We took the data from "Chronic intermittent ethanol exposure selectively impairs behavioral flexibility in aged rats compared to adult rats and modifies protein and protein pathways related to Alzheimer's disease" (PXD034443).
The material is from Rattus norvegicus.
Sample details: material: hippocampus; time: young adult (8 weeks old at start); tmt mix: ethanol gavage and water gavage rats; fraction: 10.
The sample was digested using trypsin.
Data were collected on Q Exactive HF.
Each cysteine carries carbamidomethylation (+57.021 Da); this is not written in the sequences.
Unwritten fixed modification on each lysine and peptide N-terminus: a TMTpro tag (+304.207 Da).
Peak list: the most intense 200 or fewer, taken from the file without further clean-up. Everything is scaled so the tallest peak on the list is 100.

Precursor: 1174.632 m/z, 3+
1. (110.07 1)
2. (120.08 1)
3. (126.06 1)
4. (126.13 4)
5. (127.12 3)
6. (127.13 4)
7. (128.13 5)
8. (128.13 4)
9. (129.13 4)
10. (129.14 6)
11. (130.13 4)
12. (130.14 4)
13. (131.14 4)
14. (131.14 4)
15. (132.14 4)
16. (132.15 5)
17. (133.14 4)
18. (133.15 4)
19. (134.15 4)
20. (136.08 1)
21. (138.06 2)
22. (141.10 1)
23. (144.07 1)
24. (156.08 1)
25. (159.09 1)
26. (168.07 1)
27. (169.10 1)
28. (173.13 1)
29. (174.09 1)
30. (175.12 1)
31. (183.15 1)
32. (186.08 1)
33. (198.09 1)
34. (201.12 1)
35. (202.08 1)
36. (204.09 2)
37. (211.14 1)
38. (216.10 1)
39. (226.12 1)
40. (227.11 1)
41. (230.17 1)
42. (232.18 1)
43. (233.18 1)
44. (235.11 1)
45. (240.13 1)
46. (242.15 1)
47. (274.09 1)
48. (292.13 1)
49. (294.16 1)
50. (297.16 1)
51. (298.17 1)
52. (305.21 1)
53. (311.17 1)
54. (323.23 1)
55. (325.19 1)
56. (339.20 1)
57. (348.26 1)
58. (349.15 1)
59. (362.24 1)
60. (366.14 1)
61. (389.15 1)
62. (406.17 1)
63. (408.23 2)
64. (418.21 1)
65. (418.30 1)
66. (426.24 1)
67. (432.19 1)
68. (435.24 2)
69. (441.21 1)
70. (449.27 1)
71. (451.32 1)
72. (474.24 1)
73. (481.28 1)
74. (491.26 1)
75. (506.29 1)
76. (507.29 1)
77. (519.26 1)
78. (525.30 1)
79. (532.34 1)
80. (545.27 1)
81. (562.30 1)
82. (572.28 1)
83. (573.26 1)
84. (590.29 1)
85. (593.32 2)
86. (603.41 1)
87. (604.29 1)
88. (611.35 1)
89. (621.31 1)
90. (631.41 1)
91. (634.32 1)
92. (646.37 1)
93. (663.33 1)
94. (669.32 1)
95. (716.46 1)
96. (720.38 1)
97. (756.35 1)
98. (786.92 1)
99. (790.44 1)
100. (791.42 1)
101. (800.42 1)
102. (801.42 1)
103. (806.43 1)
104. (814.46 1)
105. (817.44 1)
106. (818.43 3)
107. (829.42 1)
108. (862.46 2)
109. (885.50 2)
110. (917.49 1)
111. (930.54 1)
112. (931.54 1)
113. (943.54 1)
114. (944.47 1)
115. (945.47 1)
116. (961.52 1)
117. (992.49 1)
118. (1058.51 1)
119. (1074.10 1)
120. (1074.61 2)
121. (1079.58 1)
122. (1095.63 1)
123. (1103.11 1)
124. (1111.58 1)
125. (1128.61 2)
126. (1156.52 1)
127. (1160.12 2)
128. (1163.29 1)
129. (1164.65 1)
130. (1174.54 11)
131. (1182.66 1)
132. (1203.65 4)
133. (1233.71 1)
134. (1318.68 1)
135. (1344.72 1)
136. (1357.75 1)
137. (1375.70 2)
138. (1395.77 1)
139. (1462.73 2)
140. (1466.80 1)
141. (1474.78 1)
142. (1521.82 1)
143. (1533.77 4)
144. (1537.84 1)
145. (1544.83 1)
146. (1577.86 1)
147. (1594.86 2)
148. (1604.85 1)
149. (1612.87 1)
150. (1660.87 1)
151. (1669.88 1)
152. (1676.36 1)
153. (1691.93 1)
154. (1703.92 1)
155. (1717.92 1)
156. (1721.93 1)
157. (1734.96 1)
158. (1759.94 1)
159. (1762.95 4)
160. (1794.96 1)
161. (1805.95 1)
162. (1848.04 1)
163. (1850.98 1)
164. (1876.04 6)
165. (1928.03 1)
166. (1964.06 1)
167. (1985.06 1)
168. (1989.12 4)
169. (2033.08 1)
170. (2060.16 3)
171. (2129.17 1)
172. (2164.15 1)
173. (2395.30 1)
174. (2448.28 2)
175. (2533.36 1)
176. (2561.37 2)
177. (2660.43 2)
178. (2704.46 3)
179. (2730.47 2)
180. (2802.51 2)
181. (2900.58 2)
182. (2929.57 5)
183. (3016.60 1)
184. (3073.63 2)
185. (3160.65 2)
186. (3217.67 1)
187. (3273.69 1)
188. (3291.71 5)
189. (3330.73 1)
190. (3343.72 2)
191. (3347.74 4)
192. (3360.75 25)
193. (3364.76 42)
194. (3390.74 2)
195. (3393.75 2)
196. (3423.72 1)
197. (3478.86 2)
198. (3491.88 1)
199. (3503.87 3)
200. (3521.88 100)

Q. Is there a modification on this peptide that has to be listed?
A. None to report.

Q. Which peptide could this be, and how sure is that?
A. GSGSPQPGRPGLAAGPALIASGDELVAAVWPYR (prob. 99%)

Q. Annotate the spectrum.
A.
p	3521.88
b18	1876.04
tag reporter	129.14
tag reporter	132.15
tag reporter	128.13
y29	2929.57
tag reporter	133.15
b17	1762.95
b19	1989.12
tag reporter	127.13
tag reporter	126.13
tag reporter	131.14
tag reporter	131.14
tag reporter	130.14
tag reporter	129.13
y10	1203.65
tag reporter	132.14
tag reporter	130.13
tag reporter	128.13
y14	1533.77
tag reporter	134.15
tag reporter	133.14
tag reporter	127.12
y27	2704.46
b20	2060.16
b6	818.43
y13	1462.73
b24	2448.28
y9	1074.61
b25	2561.37
y31	3073.63
y12	1375.70
y32	3160.65
b26	2660.43
y7	862.46
b9	1128.61
b23++	1160.12
b4	593.32
b28	2802.51
b15	1594.86
y3	435.24
y4	621.31
y1	175.12
a18	1848.04
a17	1734.96
y8	961.52
b14	1537.84
cleaved tag	305.21
y3-NH3	418.21
y30	3016.60
y6	791.42
b9-NH3	1111.58
y19	1985.06
b21++	1074.10
y11	1318.68
b13	1466.80
b32-NH3	3330.73
internal AGP	226.12
internal PGLA	339.20
y16	1759.94
immonium Y	136.08
y18	1928.03
y4-NH3	604.29
b1	362.24
b12	1395.77
y25-NH3	2533.36
immonium W	159.09
internal ASG	216.10
b2	449.27
b21-H2O	2129.17
b3	506.29
b6-H2O 13C	801.42
b6-H2O	800.42
internal AAGP	297.16
b16	1691.93
y5	720.38
a6	790.44
internal GLA	242.15
internal ASG-H2O	198.09